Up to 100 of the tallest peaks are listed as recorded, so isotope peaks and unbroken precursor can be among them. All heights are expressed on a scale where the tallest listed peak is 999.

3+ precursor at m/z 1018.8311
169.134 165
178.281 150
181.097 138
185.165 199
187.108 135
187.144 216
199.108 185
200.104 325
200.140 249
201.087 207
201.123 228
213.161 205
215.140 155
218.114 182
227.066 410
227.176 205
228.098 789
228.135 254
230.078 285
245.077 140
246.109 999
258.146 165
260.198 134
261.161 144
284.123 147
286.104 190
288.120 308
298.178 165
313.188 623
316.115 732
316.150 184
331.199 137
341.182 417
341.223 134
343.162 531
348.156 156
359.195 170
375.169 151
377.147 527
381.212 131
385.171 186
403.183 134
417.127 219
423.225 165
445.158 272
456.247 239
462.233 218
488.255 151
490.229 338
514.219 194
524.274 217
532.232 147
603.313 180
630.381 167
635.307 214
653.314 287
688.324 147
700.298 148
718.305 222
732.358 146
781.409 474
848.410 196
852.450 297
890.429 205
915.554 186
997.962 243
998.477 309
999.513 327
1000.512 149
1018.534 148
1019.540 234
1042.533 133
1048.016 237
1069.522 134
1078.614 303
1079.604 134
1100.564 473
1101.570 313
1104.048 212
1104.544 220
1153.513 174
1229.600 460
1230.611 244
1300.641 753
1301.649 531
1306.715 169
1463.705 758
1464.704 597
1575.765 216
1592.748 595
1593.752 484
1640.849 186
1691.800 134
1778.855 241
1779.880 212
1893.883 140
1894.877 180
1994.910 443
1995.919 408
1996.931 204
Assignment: no peptide assigned
Precursor neutral mass: 3053.471 Da

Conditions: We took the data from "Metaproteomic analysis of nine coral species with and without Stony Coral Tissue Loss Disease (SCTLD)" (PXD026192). Experimental condition: organism: Pseudodiploria clivosa; material: coral nubbin (tissue with skeleton). Digested with trypsin. Instrument used: Orbitrap Fusion Lumos.